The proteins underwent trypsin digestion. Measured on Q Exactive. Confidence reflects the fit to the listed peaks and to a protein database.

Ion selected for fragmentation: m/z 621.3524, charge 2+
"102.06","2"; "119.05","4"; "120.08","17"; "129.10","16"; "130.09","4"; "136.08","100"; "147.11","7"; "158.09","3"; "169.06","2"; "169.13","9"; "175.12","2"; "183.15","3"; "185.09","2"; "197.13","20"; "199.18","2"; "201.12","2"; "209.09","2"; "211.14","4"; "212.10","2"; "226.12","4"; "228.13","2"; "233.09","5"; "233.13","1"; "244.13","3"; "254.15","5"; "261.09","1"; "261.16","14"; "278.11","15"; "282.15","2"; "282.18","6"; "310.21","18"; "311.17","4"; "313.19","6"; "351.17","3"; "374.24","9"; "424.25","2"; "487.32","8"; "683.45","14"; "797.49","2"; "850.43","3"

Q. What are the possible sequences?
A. {"(pyro)-QGIYNPVILNK": "very high"}

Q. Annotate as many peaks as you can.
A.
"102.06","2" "?"; "119.05","4" "?"; "120.08","17" "?"; "129.10","16" "y1-H2O"; "130.09","4" "y1-NH3"; "136.08","100" "imm Y"; "147.11","7" "y1"; "158.09","3" "?"; "169.06","2" "b2"; "169.13","9" "int. PV-CO"; "175.12","2" "?"; "183.15","3" "?"; "185.09","2" "?"; "197.13","20" "int. PV"; "199.18","2" "?"; "201.12","2" "?"; "209.09","2" "?"; "211.14","4" "?"; "212.10","2" "int. NP"; "226.12","4" "?"; "228.13","2" "int. LN"; "233.09","5" "?"; "233.13","1" "?"; "244.13","3" "y2-NH3"; "254.15","5" "a3"; "261.09","1" "?"; "261.16","14" "y2"; "278.11","15" "int. YN"; "282.15","2" "b3"; "282.18","6" "?"; "310.21","18" "int. PVI"; "311.17","4" "int. NPV"; "313.19","6" "?"; "351.17","3" "?"; "374.24","9" "y3"; "424.25","2" "int. NPVI"; "487.32","8" "y4"; "683.45","14" "y6"; "797.49","2" "y7"; "850.43","3" "?"

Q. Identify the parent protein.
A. Methyl-accepting transducer domain-containing protein (HMPREF9195_01856, A0AA87NRM8, Treponema medium), residues 206 to 216.

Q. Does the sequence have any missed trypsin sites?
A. None.

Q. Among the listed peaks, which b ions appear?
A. b2 and b3.